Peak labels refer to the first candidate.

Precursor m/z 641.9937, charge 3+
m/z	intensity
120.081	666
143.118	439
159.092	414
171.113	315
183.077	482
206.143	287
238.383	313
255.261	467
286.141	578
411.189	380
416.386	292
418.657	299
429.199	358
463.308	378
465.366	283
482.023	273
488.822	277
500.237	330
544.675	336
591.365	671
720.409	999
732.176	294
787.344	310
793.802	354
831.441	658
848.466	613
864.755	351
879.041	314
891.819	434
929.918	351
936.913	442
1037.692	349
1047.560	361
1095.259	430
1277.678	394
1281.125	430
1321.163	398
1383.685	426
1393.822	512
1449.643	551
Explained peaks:
| m/z | ion |
|---|---|
| 463.308 | y2 +SK[TMT6plex] |
| 591.365 | y3 +Q |
| 720.409 | y4 +E |
| 848.466 | y5 +Q |
| 1277.678 | y9 |
| 429.199 | b4 |
| 500.237 | b5 +A |
| 831.441 | y5-NH3 |
| 183.077 | b2-H2O |
| 411.189 | b4-H2O |
| 286.141 | GLD internal |
| 120.081 | imm(F) |
| 159.092 | imm(W) |
Proposed peptide: [Acetyl]-TGLDAFVGSWQEQSK[TMT6plex] (prob. 0.99)
Matched intensity: 41%; Cleavages seen: 7 of 14; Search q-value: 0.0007; Protein match: Fatty acid-binding protein 7, brain (MGAL_10B070918, A0A8B6CDJ8); Residues: 2-16; Protein's organism: Mytilus galloprovincialis

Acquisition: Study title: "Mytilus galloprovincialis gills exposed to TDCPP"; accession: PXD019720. Sample organism: Mytilus galloprovincialis. Sample details: run type: fraction series; material: gills; mixed conditions: control, solvent control (acetone) and TDCPP 10 µg/L at 7 and 28 days; extract: high pH reversed-phase peptide fraction; fraction: fraction 4. Digested with trypsin. Which instrument? LTQ Orbitrap Elite.